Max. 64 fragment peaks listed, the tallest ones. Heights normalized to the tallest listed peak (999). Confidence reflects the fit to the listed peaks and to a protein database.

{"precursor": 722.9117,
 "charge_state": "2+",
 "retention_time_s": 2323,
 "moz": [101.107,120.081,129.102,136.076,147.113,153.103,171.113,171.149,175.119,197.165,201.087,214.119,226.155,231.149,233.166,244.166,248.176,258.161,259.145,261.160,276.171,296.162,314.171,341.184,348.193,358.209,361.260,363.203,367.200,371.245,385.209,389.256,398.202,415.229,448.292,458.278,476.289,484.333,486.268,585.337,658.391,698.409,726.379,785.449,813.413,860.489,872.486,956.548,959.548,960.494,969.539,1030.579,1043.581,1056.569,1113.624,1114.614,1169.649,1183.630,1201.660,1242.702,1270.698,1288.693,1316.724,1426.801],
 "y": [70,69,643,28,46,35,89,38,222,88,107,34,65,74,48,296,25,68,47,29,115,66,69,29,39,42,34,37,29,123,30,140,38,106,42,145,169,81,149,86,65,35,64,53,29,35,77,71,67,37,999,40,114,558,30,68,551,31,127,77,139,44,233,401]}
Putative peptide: KFLSPSSLVAGNPK (99%)
Molecular formula: C66H109N17O19
Monoisotopic mass: 1443.8086 Da
Mass error: +0.2 ppm
Bond coverage: 12 of 13
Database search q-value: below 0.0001
Species: Sordaria macrospora
Interpreted peaks: 969.539 y10; 129.102 y1-H2O; 1056.569 y11; 1169.649 y12; 244.166 y2; 1316.724 y13; 476.289 b4; 486.268 y5; 458.278 b4-H2O; 389.256 b3; 1201.660 b12; 371.245 b3-H2O; 276.171 b2; 415.229 y4; 171.113 int VA; 585.337 y6; 872.486 y9; 101.107 a1; 120.081 Imm-F; 258.161 b2-H2O; 226.155 y2-H2O; 785.449 y8; 233.166 int FL-CO; 259.145 b2-NH3; 147.113 y1; 358.209 y3; 448.292 a4; 348.193 int FLS; 398.202 y4-NH3; 860.489 b8; 361.260 a3; 385.209 int LSPS; 261.160 int FL; 341.184 y3-NH3; 248.176 a2

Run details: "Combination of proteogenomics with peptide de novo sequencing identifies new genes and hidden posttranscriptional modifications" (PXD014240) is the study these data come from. Organism: Sordaria macrospora. Sample details: strain: R19027 (wild type); genotype: wild type; genome: PRJNA391581; material: mycelium; time: 7 days; medium: BMM liquid medium; method: trypsin digestion, pH 8. Proteolysis was carried out with trypsin.